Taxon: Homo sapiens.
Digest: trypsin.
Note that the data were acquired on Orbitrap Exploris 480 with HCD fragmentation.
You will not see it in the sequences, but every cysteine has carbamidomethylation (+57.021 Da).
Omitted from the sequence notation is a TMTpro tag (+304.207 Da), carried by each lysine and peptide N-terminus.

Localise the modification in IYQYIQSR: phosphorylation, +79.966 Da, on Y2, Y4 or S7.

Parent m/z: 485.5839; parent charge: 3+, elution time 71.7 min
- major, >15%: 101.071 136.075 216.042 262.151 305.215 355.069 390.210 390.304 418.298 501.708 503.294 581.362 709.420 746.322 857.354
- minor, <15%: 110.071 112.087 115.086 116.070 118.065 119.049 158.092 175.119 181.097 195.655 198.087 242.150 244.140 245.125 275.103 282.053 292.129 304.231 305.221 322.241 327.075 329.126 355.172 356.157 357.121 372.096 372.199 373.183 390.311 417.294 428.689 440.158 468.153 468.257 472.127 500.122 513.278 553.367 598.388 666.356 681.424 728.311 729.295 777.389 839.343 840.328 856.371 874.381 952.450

The modification is located at Y4, i.e. IYQY(ph)IQSR. Y4, not Y2, is consistent with b2 at 581.362, b3 at 709.420 and y5 at 746.322. ion(s): y2 at 262.151, y3 at 390.210 and y4 at 503.294 | fits: Y4 | does not fit: S7.

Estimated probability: 99%
Ions assigned:
imm. Q	101.07
imm. R-NH3	112.09
imm. Y	136.08
y1-NH3	158.09
y1	175.12
imm. Y(ph)	216.04
internal-IQ	242.15
y2-H2O	244.14
y2-NH3	245.13
y2	262.15
y6^3	292.13
tag ion	305.22
internal-Y(ph)I-CO	329.13
internal-Y(ph)I	357.12
internal-QY(ph)	372.10
y3-H2O	372.20
y3-NH3	373.18
y3	390.21
a1	390.30
b1	418.30
y6-H2O^2	428.69
y4	503.29
a2	553.37
b2	581.36
a3	681.42
b3	709.42
y5-H2O	728.31
y5-NH3	729.30
y5	746.32
y6-H2O	856.37
y6-NH3	857.35
y6	874.38
b4	952.45